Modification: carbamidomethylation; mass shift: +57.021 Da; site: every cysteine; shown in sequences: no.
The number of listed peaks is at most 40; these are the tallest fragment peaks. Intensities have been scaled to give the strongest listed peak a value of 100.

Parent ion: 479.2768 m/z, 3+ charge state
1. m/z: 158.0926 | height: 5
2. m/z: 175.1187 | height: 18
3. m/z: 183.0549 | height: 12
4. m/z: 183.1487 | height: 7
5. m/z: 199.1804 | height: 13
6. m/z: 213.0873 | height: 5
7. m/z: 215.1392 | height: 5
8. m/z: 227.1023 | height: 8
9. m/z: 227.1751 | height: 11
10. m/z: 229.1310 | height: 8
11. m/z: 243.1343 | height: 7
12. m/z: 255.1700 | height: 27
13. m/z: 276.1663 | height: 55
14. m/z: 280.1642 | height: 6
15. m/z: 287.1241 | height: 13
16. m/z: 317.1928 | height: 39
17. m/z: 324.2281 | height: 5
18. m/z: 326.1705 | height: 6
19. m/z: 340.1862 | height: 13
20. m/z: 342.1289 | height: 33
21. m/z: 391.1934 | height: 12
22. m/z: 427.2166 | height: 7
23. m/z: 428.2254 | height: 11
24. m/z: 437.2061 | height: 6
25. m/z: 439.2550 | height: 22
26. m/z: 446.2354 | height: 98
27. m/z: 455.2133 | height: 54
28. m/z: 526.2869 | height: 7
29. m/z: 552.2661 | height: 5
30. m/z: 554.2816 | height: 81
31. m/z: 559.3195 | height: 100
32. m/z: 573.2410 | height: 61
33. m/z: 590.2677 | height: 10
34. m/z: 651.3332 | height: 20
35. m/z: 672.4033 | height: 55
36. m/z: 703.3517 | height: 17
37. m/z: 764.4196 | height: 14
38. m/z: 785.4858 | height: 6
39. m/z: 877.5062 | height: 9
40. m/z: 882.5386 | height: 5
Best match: DPQ[Deamidated]LVPILIEAAR [99%]
Modifications: deamidation on Q3
Elemental formula: C65H110N16O20
Calculated monoisotopic mass: 1434.8082 Da
Explained intensity: 75%
Taxon: Homo sapiens
Measured neutral mass: 1434.809 Da
Residues the ladder does not order: D1-P2
Identified fragments: 158.0926 = y1-NH3; 175.1187 = y1; 199.1804 = int IL-CO; 213.0873 = b2; 215.1392 = int Q[Deamidated]L-CO; 227.1023 = int PQ[Deamidated]; 227.1751 = int IL; 229.1310 = y2-NH3; 243.1343 = int Q[Deamidated]L; 280.1642 = y5^2; 317.1928 = y3; 324.2281 = int PIL; 340.1862 = int PQ[Deamidated]L; 342.1289 = b3; 427.2166 = a4; 428.2254 = y4-H2O; 437.2061 = b4-H2O; 439.2550 = int PQ[Deamidated]LV; 446.2354 = y4; 455.2133 = b4; 526.2869 = a5; 554.2816 = b5; 559.3195 = y5; 651.3332 = b6; 672.4033 = y6; 764.4196 = b7; 785.4858 = y7; 877.5062 = b8; 882.5386 = y8

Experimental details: The sample material stems from Homo sapiens. Sample conditions: run type: fraction series; strain: Jurkat; material: cell lysate; extract: ubiquitinated peptides (COFRADIC enrichment); method: Q Exactive. Peptides were produced with trypsin as the protease. The data were collected using HCD fragmentation.